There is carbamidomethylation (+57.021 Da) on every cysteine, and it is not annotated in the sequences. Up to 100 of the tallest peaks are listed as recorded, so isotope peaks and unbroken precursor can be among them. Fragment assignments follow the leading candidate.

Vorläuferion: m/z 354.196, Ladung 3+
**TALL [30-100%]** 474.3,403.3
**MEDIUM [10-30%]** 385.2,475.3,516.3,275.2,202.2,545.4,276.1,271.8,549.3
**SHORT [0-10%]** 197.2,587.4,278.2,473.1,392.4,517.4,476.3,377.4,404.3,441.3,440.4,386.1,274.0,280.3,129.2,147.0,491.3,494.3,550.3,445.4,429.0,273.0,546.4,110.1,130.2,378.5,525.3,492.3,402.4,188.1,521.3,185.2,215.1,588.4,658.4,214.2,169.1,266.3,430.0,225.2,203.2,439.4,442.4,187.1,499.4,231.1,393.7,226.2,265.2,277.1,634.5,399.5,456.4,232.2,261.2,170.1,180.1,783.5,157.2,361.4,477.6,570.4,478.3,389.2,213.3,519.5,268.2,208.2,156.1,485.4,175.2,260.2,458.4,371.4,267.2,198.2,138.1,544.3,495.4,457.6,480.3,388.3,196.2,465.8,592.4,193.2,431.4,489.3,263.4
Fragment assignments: 278.2 (y2 +MK) | 377.4 (y3 +V) | 474.3 (y4 +P) | 545.4 (y5 +A) | 658.4 (y6 +L) | 275.2 (b2 +HH) | 403.3 (b3 +Q) | 202.2 (b3²⁺) | 516.3 (b4 +L) | 587.4 (b5 +A) | 404.3 (b3 13C) | 475.3 (y4 13C) | 517.4 (b4 13C) | 546.4 (y5 13C) | 588.4 (b5 13C)
First choice: HHQLAPVMK
Conf.: 99%
Lower-ranked matches: none in contention
Molecular formula: C47H77N15O11S | Monoisotopic mass: 1059.5648 Da | Matched intensity: 49% | Bond coverage: 6 of 8 | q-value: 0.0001 | Protein match: Universal stress protein (Bd3193, Q6MIG5) | Taxon: Bdellovibrio bacteriovorus | Measured neutral mass: 1059.566 Da

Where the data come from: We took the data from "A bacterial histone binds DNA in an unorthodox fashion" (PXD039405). Conditions of this sample: organism: Bdellovibrio bacteriovorus; material: cells; extract: sucrose gradient top fraction (soluble cytosolic proteins); method: LTQ Orbitrap Velos, CID, 120 min stepped gradient. The proteins were cleaved with trypsin. Acquired with CID fragmentation. Fragment m/z values are accurate only to about 0.5.